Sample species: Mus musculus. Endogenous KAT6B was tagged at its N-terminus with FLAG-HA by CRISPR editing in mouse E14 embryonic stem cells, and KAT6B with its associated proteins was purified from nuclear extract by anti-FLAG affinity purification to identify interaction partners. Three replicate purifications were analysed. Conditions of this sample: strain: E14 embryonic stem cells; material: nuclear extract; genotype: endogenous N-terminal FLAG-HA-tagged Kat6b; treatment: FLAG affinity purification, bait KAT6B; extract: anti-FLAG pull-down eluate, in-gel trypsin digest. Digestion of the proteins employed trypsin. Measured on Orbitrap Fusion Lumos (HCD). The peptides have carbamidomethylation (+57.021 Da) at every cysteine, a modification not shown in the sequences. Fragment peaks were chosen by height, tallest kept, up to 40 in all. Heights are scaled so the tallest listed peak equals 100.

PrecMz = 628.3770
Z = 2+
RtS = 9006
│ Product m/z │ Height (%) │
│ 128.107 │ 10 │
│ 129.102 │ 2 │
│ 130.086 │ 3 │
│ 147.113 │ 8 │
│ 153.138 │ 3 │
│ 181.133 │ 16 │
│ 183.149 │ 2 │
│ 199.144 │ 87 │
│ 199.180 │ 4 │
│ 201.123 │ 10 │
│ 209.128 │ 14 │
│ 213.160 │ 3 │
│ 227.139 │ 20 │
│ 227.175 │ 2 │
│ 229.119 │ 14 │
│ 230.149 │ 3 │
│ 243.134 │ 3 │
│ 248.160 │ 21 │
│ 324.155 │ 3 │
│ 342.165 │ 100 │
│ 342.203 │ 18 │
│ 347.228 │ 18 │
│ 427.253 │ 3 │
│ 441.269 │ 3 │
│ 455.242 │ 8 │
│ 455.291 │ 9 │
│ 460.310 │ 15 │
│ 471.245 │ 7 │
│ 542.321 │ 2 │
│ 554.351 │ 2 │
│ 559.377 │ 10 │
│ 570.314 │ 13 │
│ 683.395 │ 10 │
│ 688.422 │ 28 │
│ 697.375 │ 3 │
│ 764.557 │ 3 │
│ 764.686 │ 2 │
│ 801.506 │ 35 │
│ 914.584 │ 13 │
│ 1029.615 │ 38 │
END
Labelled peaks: {"y1 +K": 147.113, "y2 +T": 248.160, "y3 +V": 347.228, "y4 +L": 460.310, "y5 +V": 559.377, "y6 +E": 688.422, "y7 +I": 801.506, "y8 +L": 914.584, "y9 +D": 1029.615, "b2 +(+42.01)-AL": 227.139, "b3 +D": 342.165, "b6 +LIE": 697.375, "y1-H2O": 129.102, "y1-NH3": 130.086, "y2-H2O": 230.149, "b2-H2O": 209.128, "b3-H2O": 324.155, "a2": 199.144, "int. LI-CO": 199.180, "int. VT": 201.123, "int. VL": 213.160, "int. LI": 227.175, "int. LD": 229.119, "int. IE": 243.134, "int. LDL": 342.203, "int. EVLV": 441.269, "int. DLIE": 471.245}
Rank 1: (+42.01)-ALDLIEVLVTK
Assignment confidence: 0.75
Other candidates: none close